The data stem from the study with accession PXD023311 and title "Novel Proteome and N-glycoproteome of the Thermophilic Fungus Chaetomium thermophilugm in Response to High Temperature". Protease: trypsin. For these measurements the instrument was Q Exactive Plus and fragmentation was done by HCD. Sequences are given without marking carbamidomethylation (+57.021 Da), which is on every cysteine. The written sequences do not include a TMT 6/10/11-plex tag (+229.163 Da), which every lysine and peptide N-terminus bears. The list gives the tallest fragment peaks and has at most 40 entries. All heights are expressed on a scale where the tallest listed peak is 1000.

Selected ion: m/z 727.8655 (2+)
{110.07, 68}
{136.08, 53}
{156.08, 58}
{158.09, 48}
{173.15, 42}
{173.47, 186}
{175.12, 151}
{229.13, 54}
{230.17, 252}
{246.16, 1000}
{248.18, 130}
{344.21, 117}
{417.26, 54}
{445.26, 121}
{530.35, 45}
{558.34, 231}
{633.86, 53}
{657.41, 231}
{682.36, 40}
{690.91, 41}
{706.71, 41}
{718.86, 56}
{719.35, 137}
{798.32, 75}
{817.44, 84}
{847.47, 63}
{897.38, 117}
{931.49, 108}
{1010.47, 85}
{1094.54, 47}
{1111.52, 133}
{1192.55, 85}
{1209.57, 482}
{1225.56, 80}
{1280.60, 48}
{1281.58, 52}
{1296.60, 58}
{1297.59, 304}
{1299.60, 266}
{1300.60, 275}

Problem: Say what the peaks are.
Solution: 136.08 = immonium Y, 158.09 = y1-NH3+, 175.12 = y1+, 229.13 = y2-NH3+, 230.17 = cleaved tag, 246.16 = y2+, 344.21 = b1+, 417.26 = a2+, 445.26 = b2+, 530.35 = a3+, 558.34 = b3+, 657.41 = b4+, 718.86 = parent-H2O++, 719.35 = parent-NH3++, 798.32 = y6+, 817.44 = b5+, 897.38 = y7+, 931.49 = b6+, 1010.47 = y8+, 1094.54 = b7+, 1111.52 = y9+, 1192.55 = b8-NH3+, 1209.57 = b8+, 1280.60 = b9+

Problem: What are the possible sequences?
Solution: NTIVCNYDAR [confident]

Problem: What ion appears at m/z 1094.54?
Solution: At m/z 1094.54 the ion is b7+, which denotes the first 7 residues (NTIVCNY), charge 1+.

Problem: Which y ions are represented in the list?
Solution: y1, y2, y6, y7, y8 and y9.

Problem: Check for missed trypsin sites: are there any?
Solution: None present.

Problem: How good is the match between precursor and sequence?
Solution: Expected m/z 727.8666; deviation -1.5 ppm.